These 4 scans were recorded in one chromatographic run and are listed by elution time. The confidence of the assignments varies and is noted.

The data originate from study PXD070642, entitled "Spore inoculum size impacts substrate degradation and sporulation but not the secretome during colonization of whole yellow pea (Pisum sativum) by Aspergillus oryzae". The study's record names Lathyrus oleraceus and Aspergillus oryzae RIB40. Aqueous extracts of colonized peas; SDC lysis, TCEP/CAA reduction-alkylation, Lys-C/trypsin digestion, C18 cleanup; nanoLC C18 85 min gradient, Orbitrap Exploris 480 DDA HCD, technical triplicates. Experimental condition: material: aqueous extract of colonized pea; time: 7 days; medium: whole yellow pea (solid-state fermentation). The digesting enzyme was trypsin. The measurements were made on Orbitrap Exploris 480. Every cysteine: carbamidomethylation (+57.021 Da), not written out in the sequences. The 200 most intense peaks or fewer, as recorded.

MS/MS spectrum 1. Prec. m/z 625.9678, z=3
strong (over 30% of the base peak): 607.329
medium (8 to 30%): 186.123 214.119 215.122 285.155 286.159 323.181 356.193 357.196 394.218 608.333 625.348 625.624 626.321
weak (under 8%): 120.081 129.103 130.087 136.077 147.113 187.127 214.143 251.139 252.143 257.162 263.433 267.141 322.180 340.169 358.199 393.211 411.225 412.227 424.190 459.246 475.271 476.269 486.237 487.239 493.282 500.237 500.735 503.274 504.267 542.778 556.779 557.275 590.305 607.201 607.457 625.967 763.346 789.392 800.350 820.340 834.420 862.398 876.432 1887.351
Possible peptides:
- RINCGNFHLVSDGEEK picked at isotope +1 (probable, 85%)
- other (outside chance, 15%)
Precursor neutral mass: 1874.882 Da (M+1 peak)
Peak assignments:
500.237	b8(2+)
120.081	immonium F
862.398	b7
129.103	y1-H2O
556.779	b9(2+)
763.346	y7
500.735	b8(2+) isotope
876.432	y8
130.087	y1-NH3
147.113	y1

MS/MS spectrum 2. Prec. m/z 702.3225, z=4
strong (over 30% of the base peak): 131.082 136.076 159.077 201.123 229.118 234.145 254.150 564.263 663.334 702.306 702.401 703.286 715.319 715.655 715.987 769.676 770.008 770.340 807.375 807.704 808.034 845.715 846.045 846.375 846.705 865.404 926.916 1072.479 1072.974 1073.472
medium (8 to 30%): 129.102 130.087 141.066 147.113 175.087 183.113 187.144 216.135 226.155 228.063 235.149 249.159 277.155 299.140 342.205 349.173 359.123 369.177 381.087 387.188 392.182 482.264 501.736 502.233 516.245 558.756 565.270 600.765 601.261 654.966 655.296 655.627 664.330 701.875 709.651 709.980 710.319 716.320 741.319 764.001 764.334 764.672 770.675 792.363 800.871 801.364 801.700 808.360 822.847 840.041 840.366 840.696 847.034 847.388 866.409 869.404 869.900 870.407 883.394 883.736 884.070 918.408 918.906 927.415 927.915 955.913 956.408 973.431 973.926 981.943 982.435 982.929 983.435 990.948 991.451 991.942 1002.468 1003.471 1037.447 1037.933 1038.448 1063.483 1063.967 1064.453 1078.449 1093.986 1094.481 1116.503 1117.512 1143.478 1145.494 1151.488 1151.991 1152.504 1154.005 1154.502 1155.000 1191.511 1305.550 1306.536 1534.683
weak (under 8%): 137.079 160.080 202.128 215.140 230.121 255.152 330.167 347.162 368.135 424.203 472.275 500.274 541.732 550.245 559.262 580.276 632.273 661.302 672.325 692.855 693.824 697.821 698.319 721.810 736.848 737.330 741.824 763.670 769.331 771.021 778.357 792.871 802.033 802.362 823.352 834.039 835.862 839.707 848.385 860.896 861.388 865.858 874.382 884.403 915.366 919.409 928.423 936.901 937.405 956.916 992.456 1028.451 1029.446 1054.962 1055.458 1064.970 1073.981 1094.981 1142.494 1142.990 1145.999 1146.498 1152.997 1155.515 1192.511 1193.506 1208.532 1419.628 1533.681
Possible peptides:
- GTIDLYYQDHQENINHW[Oxidation]VSQDSK (favoured, 75%)
- other (outside chance, 25%)
Precursor neutral mass: 2805.261 Da
Peak assignments:
234.145	y2
846.045	y20(3+) isotope
136.076	immonium Y
770.008	y18(3+) isotope
769.676	y18(3+)
846.375	y20(3+) 2nd isotope
229.118	int ID
845.715	y20(3+)
201.123	int ID-CO
715.655	b17(3+) isotope
770.340	y18(3+) 2nd isotope
131.082	a2
159.077	b2
807.704	y19(3+) isotope
1072.974	b17(2+) isotope
254.150	b3-H2O
1072.479	b17(2+)
715.319	b17(3+)
807.375	y19(3+)
865.404	y7
663.334	b6
564.263	y5
846.705	y20(3+) 3rd isotope
1073.472	b17(2+) 2nd isotope
715.987	b17(3+) 2nd isotope
808.034	y19(3+) 2nd isotope
926.916	y15(2+)
129.102	y1-H2O
869.900	y14(2+) isotope
387.188	b4
770.675	y18(3+) 3rd isotope
982.435	y16-NH3(2+)
1154.502	y18(2+) isotope
187.144	int TI-CO
927.415	y15(2+) isotope
869.404	y14(2+)
1154.005	y18(2+)
991.451	y16(2+) isotope
990.948	y16(2+)
147.113	y1
392.182	int DLY
501.736	y8(2+)
982.929	y16-NH3(2+) isotope
369.177	b4-H2O
1155.000	y18(2+) 2nd isotope
883.736	y21(3+) isotope
1002.468	y8
866.409	y7 isotope
1116.503	y9
927.915	y15(2+) 2nd isotope
1063.967	b17-NH3(2+)
141.066	b2-H2O
249.159	int LY-CO
130.087	y1-NH3
342.205	int IDL
883.394	y21(3+)
502.233	y8(2+) isotope
349.173	y3
918.408	y15-NH3(2+)
216.135	y2-H2O
884.070	y21(3+) 2nd isotope
870.407	y14(2+) 2nd isotope
983.435	y16-NH3(2+) 2nd isotope
716.320	b17(3+) 3rd isotope
800.871	y13(2+)
235.149	y2 isotope
1063.483	b17-H2O(2+)
1003.471	y8 isotope
277.155	int LY
1117.512	y9 isotope
175.087	y3(2+)
565.270	y5 isotope
482.264	b5-H2O
1145.494	y18-NH3(2+)
558.756	y9(2+)
981.943	y16-H2O(2+)
918.906	y15-NH3(2+) isotope
792.363	y13-NH3(2+)
884.403	y21(3+) 3rd isotope
672.325	y11(2+)
860.896	y14-NH3(2+)
255.152	b3-H2O isotope
1073.981	b17(2+) 3rd isotope
550.245	y9-NH3(2+)
500.274	b5
697.821	parent-H2O(4+)
736.848	y12(2+)
1146.498	y18-NH3(2+) 2nd isotope
1145.999	y18-NH3(2+) isotope
919.409	y15-NH3(2+) 2nd isotope
137.079	immonium Y isotope
559.262	y9(2+) isotope
330.167	int TID
792.871	y13-NH3(2+) isotope
202.128	int ID-CO isotope
472.275	a5
928.423	y15(2+) 3rd isotope
160.080	b2 isotope
424.203	y7-H2O(2+)
215.140	int TI
230.121	int ID isotope

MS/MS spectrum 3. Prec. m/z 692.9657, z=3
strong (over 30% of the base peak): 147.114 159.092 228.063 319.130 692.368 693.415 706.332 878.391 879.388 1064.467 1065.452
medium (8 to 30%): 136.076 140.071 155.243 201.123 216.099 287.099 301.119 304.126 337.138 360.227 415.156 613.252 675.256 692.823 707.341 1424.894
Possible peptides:
- N[Deamidated]GNQPTGQSQWGDWCNVK (favoured, 75%)
- NGN[Deamidated]QPTGQSQWGDWCNVK (outside chance, 10%)
Precursor neutral mass: 2075.875 Da
Peak assignments, taking the likeliest candidate:
159.092	immonium W
878.391	y7
1064.467	y8
879.388	y7 isotope
147.114	y1
706.332	y5
415.156	b4
613.252	b6
287.099	b3
707.341	y5 isotope
216.099	int QS
360.227	y3

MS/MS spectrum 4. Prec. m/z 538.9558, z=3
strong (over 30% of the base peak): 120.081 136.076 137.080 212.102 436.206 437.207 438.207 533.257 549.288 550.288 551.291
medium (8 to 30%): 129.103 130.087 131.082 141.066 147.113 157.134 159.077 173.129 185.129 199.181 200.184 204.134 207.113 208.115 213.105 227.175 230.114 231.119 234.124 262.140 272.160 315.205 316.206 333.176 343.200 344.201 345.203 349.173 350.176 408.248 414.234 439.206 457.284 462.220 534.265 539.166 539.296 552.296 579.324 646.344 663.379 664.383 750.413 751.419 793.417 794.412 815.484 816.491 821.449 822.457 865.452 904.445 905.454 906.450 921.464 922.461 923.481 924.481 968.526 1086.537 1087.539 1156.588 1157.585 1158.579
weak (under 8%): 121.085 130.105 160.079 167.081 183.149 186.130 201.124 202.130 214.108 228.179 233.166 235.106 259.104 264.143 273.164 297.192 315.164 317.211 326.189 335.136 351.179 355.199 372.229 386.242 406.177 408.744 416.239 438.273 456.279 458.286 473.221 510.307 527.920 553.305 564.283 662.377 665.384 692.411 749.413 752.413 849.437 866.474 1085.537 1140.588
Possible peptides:
- LTHAGVLEFIAEEGK picked at isotope +1 (secure, 99%)
Precursor neutral mass: 1613.846 Da (M+1 peak)
Peak assignments:
120.081	immonium F
533.257	y5
147.113	y1
922.461	y8
579.324	b6
129.103	y1-H2O
646.344	y6
204.134	y2
821.449	b8
822.457	b8 isotope
906.450	y8-H2O 2nd isotope
793.417	y7
462.220	y4
905.454	y8-H2O isotope
534.265	y5 isotope
130.087	y1-NH3
904.445	y8-H2O
968.526	b9
333.176	y3
121.085	immonium F isotope
315.164	y3-H2O
692.411	b7